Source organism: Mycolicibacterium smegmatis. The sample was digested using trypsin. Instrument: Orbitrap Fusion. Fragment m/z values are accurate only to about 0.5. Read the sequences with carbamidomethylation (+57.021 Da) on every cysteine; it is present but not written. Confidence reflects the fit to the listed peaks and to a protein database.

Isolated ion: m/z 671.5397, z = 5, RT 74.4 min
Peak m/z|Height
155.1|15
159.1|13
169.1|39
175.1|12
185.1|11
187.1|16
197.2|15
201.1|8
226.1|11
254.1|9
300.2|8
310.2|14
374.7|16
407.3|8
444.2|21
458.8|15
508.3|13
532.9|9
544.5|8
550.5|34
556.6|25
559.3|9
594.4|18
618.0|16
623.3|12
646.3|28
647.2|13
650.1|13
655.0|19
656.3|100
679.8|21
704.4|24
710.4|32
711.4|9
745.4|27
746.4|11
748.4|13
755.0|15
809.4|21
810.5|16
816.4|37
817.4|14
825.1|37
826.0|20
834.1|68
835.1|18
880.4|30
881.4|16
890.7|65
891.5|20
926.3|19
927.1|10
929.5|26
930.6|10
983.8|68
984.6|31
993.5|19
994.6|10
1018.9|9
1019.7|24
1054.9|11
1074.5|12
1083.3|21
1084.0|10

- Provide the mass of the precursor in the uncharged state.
  Taking the proton mass 1.00728 off the m/z and then multiplying by 5 gives 3352.662 Da.

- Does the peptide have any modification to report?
  Yes - oxidation on M31.

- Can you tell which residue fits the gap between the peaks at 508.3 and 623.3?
  The distance between the peaks is 115.0, which fits the residue mass of aspartate (D), 115.0.

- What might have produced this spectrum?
  - LRHPDEPAGTPHVTSALADAAGPVIAVSDWM(ox)R, probability 99%

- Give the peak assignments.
  159.1,imm W
175.1,y1
310.2,b5 2+
374.7,b6 2+
407.3,b3
458.8,b8 2+
508.3,y3
618.0,b18 3+
623.3,y4
655.0,b12 2+
656.3,b19 3+
704.4,b13 2+
710.4,y5
711.4,y5 M+1
748.4,b6
809.4,y6
825.1,b16-H2O 2+
834.1,b16 2+
880.4,y7
881.4,y7 M+1
890.7,b17 2+
926.3,b18 2+
983.8,b19 2+
993.5,y8
994.6,y8 M+1
1083.3,b22 2+ or y21-H2O 2+

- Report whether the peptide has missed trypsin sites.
  Yes, 1; the enzyme did not cut after R2.

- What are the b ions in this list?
  b3, b5, b6, b8, b12, b13, b16, b17, b18 and b19.

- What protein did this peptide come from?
  Pyruvate dehydrogenase E1 component (aceE, A0R0B0), residues 812 to 843.

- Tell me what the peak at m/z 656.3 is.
  What appears at m/z 656.3 is b19 3+, namely the first 19 residues (LRHPDEPAGTPHVTSALAD), charge 3+.